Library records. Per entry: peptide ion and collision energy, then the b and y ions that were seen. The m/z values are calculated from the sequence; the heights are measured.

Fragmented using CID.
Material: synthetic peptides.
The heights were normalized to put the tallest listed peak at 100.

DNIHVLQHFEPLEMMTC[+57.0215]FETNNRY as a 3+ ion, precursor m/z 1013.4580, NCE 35
338.182 3 y2
452.225 12 y3
472.217 2 y7^2
479.249 6 b8^2
480.220 8 b4
552.232 7 y8^2
566.268 16 y4
579.289 16 b5
602.756 5 y9^2
617.304 28 b10^2
665.831 15 b11^2
667.316 50 y5
668.276 17 y10^2
692.373 9 b6
722.373 19 b12^2
733.797 2 y11^2
786.894 100 b13^2
796.358 36 y6
798.318 5 y12^2
820.431 14 b7
852.414 91 b14^2
854.860 2 y13^2
903.386 54 y14^2
917.934 60 b15^2
943.427 49 y7
957.490 13 b8
967.908 3 y15^2
968.458 44 b16^2
1041.442 5 y16^2
1048.474 29 b17^2
1103.458 48 y8
1104.558 37 b9
1109.971 8 y17^2
1122.008 32 b18^2
1174.001 4 y18^2
1186.529 77 b19^2
1204.505 64 y9
1230.543 22 y19^2
1233.601 83 b10
1237.053 9 b20^2
1280.077 14 y20^2
1294.074 23 b21^2
1335.546 27 y10
1348.606 13 y21^2
1351.096 11 b22^2
1443.738 5 b12
1466.586 20 y11
1572.781 7 b13
1595.629 8 y12
1703.821 3 b14
1805.766 11 y14
1834.861 3 b15
1934.808 2 y15
1935.909 3 b16

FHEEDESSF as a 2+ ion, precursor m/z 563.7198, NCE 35
166.086 24 y1
253.118 35 y2
285.135 5 b2
340.150 15 y3
394.148 2 b6^2
414.177 2 b3
437.664 1 b7^2
469.193 4 y4
481.180 22 b8^2
490.186 3 y8^2
543.220 10 b4
584.220 4 y5
658.247 10 b5
713.262 2 y6
787.289 41 b6
842.305 3 y7
874.321 56 b7
961.353 100 b8

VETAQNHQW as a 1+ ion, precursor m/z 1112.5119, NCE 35
333.156 1 y2
470.215 15 y3
584.258 7 y4
643.305 3 b6
712.316 5 y5
780.363 57 b7
783.353 10 y6
884.401 44 y7
908.422 100 b8
1013.444 2 y8

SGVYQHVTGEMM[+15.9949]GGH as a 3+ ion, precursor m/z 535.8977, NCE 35
244.129 6 b3
270.120 2 y3
274.601 2 y5^2
367.633 1 y7^2
386.193 2 b7^2
407.193 1 b4
417.155 4 y4
418.157 3 y8^2
436.717 4 b8^2
465.227 1 b9^2
467.691 1 y9^2
529.749 1 b10^2
548.196 6 y5
595.269 2 b11^2
600.250 8 y11^2
668.787 2 b12^2
672.310 6 b6
677.238 2 y6
681.782 100 y12^2
725.808 2 b14^2
731.316 22 y13^2
734.260 10 y7
759.827 6 y14^2
771.378 2 b7
835.307 7 y8
872.426 2 b8
934.376 1 y9

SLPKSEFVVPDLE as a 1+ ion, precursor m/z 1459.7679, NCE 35
642.346 3 b6
789.414 5 b7
888.483 12 b8
987.551 100 b9
1084.604 3 b10
1199.631 18 b11
1259.652 23 y11
1312.715 33 b12

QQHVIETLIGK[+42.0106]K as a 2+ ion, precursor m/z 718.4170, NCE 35
257.124 11 b2
317.218 13 y2
351.231 1 y6^2
368.193 3 b6^2
374.240 27 y3
394.183 4 b3
415.753 4 y7^2
418.717 5 b7^2
472.295 4 y8^2
475.259 10 b8^2
487.324 15 y4
493.252 11 b4
521.829 5 y9^2
531.801 5 b9^2
560.311 6 b10^2
590.358 75 y10^2
600.408 17 y5
606.336 9 b5
645.364 25 b11^2
654.388 30 y11^2
701.456 92 y6
735.378 11 b6
830.498 43 y7
836.426 13 b7
943.582 100 y8
949.510 9 b8
1042.651 31 y9
1062.594 12 b9
1119.616 8 b10
1179.710 44 y10
1289.721 27 b11
1307.768 11 y11

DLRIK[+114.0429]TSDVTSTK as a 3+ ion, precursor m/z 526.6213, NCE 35
229.118 8 b2
248.160 1 y2
325.671 1 y6^2
335.193 8 y3
369.187 4 y7^2
370.724 96 b5^2
385.219 27 b3
419.711 16 y8^2
421.248 36 b6^2
436.240 32 y4
464.764 31 b7^2
498.303 53 b4
535.309 29 y5
540.780 29 y9^2
571.812 21 b9^2
597.322 17 y10^2
622.336 9 b10^2
650.336 51 y6
665.852 3 b11^2
675.373 100 y11^2
716.376 4 b12^2
737.368 61 y7
740.441 18 b5
838.415 87 y8
841.489 5 b6

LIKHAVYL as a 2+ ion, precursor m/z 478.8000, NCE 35
227.175 13 b2
295.165 66 y2
331.721 2 b6^2
355.270 1 b3
365.716 11 y6^2
394.234 3 y3
413.253 100 b7^2
422.258 24 y7^2
465.271 2 y4
563.366 10 b5
602.330 9 y5
662.435 81 b6
730.425 57 y6
825.498 12 b7
843.509 4 y7

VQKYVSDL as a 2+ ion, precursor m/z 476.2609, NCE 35
228.134 31 b2
247.129 9 y2
334.161 14 y3
356.229 5 b3
362.697 1 y6^2
410.714 43 b7^2
426.727 15 y7^2
433.229 8 y4
519.293 4 b4
596.293 16 y5
618.361 24 b5
705.393 11 b6
724.388 100 y6
820.420 10 b7
852.446 13 y7

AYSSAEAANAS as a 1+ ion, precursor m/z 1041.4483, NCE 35
562.247 2 y6
609.251 3 b6
680.289 9 b7
751.326 17 b8
807.348 3 y9
865.369 18 b9
936.406 100 b10

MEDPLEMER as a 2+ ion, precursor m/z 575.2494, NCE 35
175.119 2 y1
261.090 29 b2
304.162 5 y2
376.117 44 b3
387.694 6 y6^2
435.202 17 y3
445.208 28 y7^2
473.170 2 b4
509.729 2 y8^2
564.245 12 y4
586.254 3 b5
677.329 5 y5
715.297 12 b6
774.381 86 y6
846.337 6 b7
889.408 100 y7
975.380 6 b8
1018.451 14 y8

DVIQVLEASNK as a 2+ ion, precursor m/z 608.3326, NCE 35
215.103 17 b2
261.156 27 y2
328.187 15 b3
331.179 5 y6^2
348.188 31 y3
380.714 2 y7^2
419.225 31 y4
444.743 7 y8^2
456.245 16 b4
501.285 35 y9^2
548.267 42 y5
550.819 55 y10^2
555.314 49 b5
661.352 51 y6
668.398 36 b6
760.420 37 y7
797.440 100 b7
868.477 36 b8
888.479 41 y8
955.509 51 b9
1001.563 19 y9
1069.552 22 b10